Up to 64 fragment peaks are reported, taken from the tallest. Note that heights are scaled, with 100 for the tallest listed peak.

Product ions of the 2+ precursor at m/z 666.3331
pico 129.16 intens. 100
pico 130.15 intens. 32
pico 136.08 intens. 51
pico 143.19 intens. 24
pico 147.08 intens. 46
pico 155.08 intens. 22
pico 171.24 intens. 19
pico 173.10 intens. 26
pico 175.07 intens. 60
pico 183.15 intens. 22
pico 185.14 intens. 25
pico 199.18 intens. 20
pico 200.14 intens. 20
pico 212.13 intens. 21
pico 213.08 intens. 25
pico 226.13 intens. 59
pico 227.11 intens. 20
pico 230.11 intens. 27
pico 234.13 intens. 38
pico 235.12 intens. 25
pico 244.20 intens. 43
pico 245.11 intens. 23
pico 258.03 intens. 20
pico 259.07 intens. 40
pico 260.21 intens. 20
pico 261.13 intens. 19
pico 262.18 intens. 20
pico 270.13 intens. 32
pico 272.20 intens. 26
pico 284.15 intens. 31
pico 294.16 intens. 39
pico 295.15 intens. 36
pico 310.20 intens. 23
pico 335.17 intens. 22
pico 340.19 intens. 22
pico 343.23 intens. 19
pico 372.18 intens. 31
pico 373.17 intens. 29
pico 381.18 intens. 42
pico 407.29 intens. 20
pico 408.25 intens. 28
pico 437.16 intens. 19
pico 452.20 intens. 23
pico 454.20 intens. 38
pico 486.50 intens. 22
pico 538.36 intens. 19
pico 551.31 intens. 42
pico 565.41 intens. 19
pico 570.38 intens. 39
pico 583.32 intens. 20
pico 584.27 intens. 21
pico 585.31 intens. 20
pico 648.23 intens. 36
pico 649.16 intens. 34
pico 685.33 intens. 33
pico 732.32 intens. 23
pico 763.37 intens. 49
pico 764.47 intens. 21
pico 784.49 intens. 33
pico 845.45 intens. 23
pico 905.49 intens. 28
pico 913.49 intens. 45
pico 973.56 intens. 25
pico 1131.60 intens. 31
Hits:
1. LSSMEVDVQAPR (prob. 0.99)
Chemical formula: C55H94N16O20S
Error: -2.6 ppm
Intensity explained: 19%
Bond coverage: 8 of 11
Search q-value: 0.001
Protein: Protein AHNAK2 (AHNAK2, Q8IVF2)
Organism: Homo sapiens
Measured neutral mass: 1330.652 Da
Order taken from the database: L1-S2, S3-M4, V8-Q9
Fragment ions:
pico 129.16 intens. 100 (?)
pico 130.15 intens. 32 (?)
pico 136.08 intens. 51 (?)
pico 143.19 intens. 24 (?)
pico 147.08 intens. 46 (?)
pico 155.08 intens. 22 (?)
pico 171.24 intens. 19 (?)
pico 173.10 intens. 26 (a2)
pico 175.07 intens. 60 (y1)
pico 183.15 intens. 22 (b2-H2O)
pico 185.14 intens. 25 (?)
pico 199.18 intens. 20 (?)
pico 200.14 intens. 20 (?)
pico 212.13 intens. 21 (?)
pico 213.08 intens. 25 (?)
pico 226.13 intens. 59 (?)
pico 227.11 intens. 20 (?)
pico 230.11 intens. 27 (?)
pico 234.13 intens. 38 (?)
pico 235.12 intens. 25 (?)
pico 244.20 intens. 43 (?)
pico 245.11 intens. 23 (?)
pico 258.03 intens. 20 (?)
pico 259.07 intens. 40 (?)
pico 260.21 intens. 20 (?)
pico 261.13 intens. 19 (?)
pico 262.18 intens. 20 (?)
pico 270.13 intens. 32 (b3-H2O)
pico 272.20 intens. 26 (y2)
pico 284.15 intens. 31 (?)
pico 294.16 intens. 39 (?)
pico 295.15 intens. 36 (?)
pico 310.20 intens. 23 (?)
pico 335.17 intens. 22 (?)
pico 340.19 intens. 22 (?)
pico 343.23 intens. 19 (y3)
pico 372.18 intens. 31 (?)
pico 373.17 intens. 29 (?)
pico 381.18 intens. 42 (?)
pico 407.29 intens. 20 (?)
pico 408.25 intens. 28 (?)
pico 437.16 intens. 19 (?)
pico 452.20 intens. 23 (?)
pico 454.20 intens. 38 (?)
pico 486.50 intens. 22 (?)
pico 538.36 intens. 19 (?)
pico 551.31 intens. 42 (?)
pico 565.41 intens. 19 (?)
pico 570.38 intens. 39 (y5)
pico 583.32 intens. 20 (?)
pico 584.27 intens. 21 (?)
pico 585.31 intens. 20 (?)
pico 648.23 intens. 36 (?)
pico 649.16 intens. 34 (?)
pico 685.33 intens. 33 (y6)
pico 732.32 intens. 23 (?)
pico 763.37 intens. 49 (?)
pico 764.47 intens. 21 (?)
pico 784.49 intens. 33 (y7)
pico 845.45 intens. 23 (?)
pico 905.49 intens. 28 (?)
pico 913.49 intens. 45 (y8)
pico 973.56 intens. 25 (?)
pico 1131.60 intens. 31 (y10)

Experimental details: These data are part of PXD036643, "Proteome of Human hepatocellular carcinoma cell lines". Source species: Homo sapiens. Sample details: run type: fraction series; strain: HCCLM3; material: cultured cells; health: hepatocellular carcinoma; medium: DMEM with 10% fetal bovine serum; extract: whole-cell lysate tryptic peptides, high-pH reversed-phase fractionated; fraction: 3. The peptides come from proteins digested with trypsin. Setup: Q Exactive HF, HCD. Fragment masses are of low resolution, good to about 0.5 m/z.